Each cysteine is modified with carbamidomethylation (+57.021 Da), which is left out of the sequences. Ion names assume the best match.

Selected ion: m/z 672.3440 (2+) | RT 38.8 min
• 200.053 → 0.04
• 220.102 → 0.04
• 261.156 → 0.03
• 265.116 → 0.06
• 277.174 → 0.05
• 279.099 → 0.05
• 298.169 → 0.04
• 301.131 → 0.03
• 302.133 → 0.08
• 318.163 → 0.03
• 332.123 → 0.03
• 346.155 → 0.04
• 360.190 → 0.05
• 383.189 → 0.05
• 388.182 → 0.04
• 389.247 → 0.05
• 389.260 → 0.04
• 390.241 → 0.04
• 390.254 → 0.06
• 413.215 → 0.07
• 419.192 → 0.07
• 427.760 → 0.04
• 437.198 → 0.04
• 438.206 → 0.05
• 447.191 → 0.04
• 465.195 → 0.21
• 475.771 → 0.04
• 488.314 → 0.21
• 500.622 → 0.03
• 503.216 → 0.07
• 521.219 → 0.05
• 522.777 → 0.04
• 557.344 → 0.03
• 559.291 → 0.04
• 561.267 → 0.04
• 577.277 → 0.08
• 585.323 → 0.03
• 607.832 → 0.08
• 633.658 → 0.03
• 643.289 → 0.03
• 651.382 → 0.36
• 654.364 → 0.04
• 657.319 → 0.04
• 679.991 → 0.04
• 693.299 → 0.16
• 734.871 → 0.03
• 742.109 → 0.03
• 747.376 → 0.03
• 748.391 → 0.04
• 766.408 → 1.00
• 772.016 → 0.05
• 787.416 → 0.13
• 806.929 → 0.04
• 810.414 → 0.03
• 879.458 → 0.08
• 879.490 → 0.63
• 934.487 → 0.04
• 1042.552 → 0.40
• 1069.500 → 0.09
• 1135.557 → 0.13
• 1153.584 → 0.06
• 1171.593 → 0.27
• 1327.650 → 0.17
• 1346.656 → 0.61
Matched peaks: {"389.25": "y3", "488.31": "y4", "651.38": "y5", "766.41": "y6", "879.49": "y7", "1042.55": "y8", "1171.59": "y9", "302.13": "b3", "465.20": "b4", "693.30": "b6", "748.39": "y6-18", "1153.58": "y9-18", "447.19": "b4-18", "437.20": "a4", "521.22": "internal EYLD"}
Match: TAEYLDYVLTR (prob. 0.99)
Elemental formula: C61H94N14O20
Error: -2.6 ppm
Intensity explained: 54%
Bonds covered: 7 of 10
Organism: Caulobacter vibrioides

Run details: The material is from Caulobacter vibrioides NA1000. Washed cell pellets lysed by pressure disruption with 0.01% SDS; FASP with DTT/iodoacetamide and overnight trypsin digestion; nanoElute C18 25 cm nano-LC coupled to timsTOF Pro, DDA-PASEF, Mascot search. Sample conditions: strain: NA1000; material: whole cells. Proteolysis was carried out with trypsin. Instrument | timsTOF Pro.